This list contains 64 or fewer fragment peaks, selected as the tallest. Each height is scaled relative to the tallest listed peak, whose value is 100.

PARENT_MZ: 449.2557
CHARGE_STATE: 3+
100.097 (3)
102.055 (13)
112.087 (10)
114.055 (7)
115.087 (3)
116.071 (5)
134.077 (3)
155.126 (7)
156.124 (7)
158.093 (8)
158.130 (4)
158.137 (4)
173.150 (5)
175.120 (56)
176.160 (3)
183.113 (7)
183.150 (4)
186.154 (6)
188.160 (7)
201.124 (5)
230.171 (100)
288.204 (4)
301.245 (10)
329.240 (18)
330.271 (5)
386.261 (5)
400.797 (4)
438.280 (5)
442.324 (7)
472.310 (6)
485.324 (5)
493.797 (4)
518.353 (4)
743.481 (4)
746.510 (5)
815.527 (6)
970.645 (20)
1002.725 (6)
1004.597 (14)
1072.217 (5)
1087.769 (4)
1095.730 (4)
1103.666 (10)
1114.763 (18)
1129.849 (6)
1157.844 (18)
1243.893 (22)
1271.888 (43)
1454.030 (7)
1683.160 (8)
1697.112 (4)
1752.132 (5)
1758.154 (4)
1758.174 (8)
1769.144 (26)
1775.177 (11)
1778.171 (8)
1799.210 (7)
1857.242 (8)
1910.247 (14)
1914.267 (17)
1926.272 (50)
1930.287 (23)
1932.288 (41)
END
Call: (+42.01)-AEVEETLK(+229.16)R
Match probability: 0.90
Modified residues: acetylation on the N-terminus and a TMT 6/10/11-plex tag on K8
Monoisotopic mass: 1344.7452 Da
Precursor mass error: +0.1 ppm
Explained intensity: 30%
Bonds covered: 6 of 8
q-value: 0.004
What each peak is:
y1 +R	175.120
y4 +TLK(+229.16)	746.510
y5++ +E	438.280
y6 +E	1004.597
y7 +V	1103.666
b1 +(+42.01)-A	114.055
y1-NH3	158.093
y6-H2O++	493.797
imm. E	102.055
imm. R-NH3	112.087
intact tag	230.171

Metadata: Source species: Homo sapiens. Conditions of this sample: strain: iPSC line with NKX2-1 GFP and SFTPC tdTomato reporters; material: iPSC-derived alveolar epithelial type 2 cells; genotype: doxycycline-inducible KRAS G12D in AAVS1; extract: whole proteome; tmt mix: doxycycline vs vehicle. The proteins had been digested by trypsin. Instrument used: Q Exactive HF-X. Note that fragments of known charge are reported as if singly charged.